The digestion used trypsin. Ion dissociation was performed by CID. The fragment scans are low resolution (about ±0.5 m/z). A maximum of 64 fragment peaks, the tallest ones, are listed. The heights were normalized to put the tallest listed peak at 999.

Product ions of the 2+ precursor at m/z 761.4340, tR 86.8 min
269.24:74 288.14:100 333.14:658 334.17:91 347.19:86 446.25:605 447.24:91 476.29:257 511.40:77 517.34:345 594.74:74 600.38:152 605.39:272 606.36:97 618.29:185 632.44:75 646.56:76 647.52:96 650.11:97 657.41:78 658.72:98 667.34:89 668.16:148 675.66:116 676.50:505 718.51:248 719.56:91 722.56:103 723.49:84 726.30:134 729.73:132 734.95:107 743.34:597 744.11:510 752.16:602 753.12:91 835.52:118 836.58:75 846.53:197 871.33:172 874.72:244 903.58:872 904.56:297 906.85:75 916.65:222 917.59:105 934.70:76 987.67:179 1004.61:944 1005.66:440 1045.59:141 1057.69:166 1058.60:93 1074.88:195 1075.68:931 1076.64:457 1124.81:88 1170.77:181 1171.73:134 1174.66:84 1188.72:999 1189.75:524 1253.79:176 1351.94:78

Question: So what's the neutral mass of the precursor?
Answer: Taking the proton mass 1.00728 off the m/z and then multiplying by 2 gives 1520.853 Da.

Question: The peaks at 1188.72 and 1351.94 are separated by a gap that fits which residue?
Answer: The step is 163.22; tyrosine (Y) has residue mass 163.06 and matches it.

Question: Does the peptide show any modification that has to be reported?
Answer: Yes. Modification list: a heavy SILAC label on K9 and a heavy SILAC label on K13.

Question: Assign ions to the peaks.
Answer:
- 1188.72: y10
- 752.16: precursor-H2O++
- 1189.75: y10 isotope
- 676.50: y11++
- 517.34: b5-H2O
- 874.72: y7
- 1074.88: y9
- 1170.77: y10-H2O
- 987.67: y8
- 1253.79: b11
- 1057.69: y9-NH3
- 1171.73: y10-H2O isotope
- 726.30: y12++
- 647.52: y5
- 1058.60: y9-NH3 isotope
- 1124.81: b10
- 1351.94: y11
- 511.40: y4
- 269.24: y2
- 594.74: y10++

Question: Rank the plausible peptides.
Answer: {"AVYNSILNK(+8.01)LENK(+8.01)": "almost certain"}

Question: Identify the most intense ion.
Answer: Identity of m/z 1188.72: y10 - the last 10 residues (NSILNKLENK), charge 1+.

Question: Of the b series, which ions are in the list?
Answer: b10 and b11.

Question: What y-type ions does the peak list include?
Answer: y2, y4, y5, y7, y8, y9, y10, y11 and y12.

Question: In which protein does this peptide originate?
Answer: Thioredoxin (NCTC8317_01881, A0AB74Q5Q8), residues 175 to 187 (other genes whose proteins hold it: 5).